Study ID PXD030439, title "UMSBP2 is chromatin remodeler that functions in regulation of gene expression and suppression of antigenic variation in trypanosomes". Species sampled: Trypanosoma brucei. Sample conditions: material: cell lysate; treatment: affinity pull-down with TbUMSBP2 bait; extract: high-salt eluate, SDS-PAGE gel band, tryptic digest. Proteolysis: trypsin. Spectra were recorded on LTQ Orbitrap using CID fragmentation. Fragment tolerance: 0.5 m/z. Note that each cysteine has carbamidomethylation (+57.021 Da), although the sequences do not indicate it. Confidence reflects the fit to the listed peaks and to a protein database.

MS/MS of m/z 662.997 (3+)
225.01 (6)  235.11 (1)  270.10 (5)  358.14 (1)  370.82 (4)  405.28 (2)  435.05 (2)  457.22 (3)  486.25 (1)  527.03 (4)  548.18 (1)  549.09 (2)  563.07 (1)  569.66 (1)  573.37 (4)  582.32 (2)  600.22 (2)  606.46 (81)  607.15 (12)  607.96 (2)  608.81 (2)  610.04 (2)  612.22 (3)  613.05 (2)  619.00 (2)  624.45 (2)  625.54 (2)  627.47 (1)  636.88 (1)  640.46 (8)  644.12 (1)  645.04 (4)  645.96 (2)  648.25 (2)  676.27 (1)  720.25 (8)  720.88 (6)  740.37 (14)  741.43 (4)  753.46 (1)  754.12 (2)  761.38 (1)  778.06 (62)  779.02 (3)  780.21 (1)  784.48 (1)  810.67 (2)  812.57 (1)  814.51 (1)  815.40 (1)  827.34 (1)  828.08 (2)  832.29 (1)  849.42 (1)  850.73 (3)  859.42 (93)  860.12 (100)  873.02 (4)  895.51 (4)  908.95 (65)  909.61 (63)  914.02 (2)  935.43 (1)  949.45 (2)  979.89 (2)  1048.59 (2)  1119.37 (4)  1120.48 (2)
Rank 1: GIVYDCGGLALKPADYM(+15.99)K (confidence 99%)
PTMs: oxidation on M17 | Chemical formula: C88H139N21O27S2 | Bond coverage: 9 of 17 | Protein's organism: Trypanosoma brucei | Observed mass: 1985.969 Da | Residues whose order the peaks leave open: G1-I2, G7-L9, A10-L11, P13-D15, Y16-K18
Peak assignments: y15(2+) = 859.42 | y16(3+) = 606.46 | y16(2+) = 908.95 | y14(2+) = 778.06 | y6 = 740.37 | y13(2+) = 720.25 | y12(2+) = 640.46 | b3 = 270.10 | y15(3+) = 573.37 | y9(2+) = 527.03 | y6(2+) = 370.82 | b11 = 1119.37 | y6+i = 741.43 | y3 = 457.22 | b11+i = 1120.48